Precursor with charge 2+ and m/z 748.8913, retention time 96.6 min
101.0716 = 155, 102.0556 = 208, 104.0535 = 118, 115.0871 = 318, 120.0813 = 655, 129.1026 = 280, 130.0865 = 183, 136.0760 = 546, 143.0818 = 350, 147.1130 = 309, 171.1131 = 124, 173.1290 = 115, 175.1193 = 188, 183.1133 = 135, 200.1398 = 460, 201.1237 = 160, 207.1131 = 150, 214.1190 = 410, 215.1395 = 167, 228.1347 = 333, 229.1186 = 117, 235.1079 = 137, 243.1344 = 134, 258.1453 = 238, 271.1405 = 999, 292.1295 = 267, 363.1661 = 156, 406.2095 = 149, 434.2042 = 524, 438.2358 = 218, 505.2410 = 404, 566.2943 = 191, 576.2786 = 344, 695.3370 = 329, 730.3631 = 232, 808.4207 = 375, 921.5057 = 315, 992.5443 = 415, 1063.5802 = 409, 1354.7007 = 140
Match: [+43.0058]-VAGYAALLEQYQK
Confidence in the match: firm
Not ruled out: nothing close
PTMs: carbamylation on the N-terminus; Calculated mass: 1495.7671 Da; Error: +0.6 ppm; Matched intensity: 77%; Precursor neutral mass: 1495.768 Da; Stretches of unproven order: Y11-Q12
Annotated peaks: [(101.0716, "Imm-Q"), (102.0556, "Imm-E"), (115.0871, "a1"), (129.1026, "y1-H2O"), (130.0865, "y1-NH3"), (136.0760, "Imm-Y"), (143.0818, "b1"), (147.1130, "y1"), (207.1131, "int YA-CO"), (214.1190, "b2"), (215.1395, "int LE-CO"), (235.1079, "int YA"), (243.1344, "int LE"), (258.1453, "y2-NH3"), (271.1405, "b3"), (292.1295, "int QY"), (363.1661, "int AGYA"), (406.2095, "a4"), (434.2042, "b4"), (438.2358, "y3"), (505.2410, "b5"), (566.2943, "y4"), (576.2786, "b6"), (695.3370, "y5"), (808.4207, "y6"), (921.5057, "y7"), (992.5443, "y8"), (1063.5802, "y9"), (1354.7007, "y12")]

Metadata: The sample was sourced from Homo sapiens. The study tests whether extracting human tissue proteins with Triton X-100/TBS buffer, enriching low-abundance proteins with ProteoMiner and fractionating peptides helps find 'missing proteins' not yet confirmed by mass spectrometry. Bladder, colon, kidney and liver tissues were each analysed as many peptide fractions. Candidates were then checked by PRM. Conditions of this sample: material: bladder tissue; method: LC-MS/MS, Q Exactive HF. Enzyme used for proteolysis: trypsin. The fragments were produced by HCD.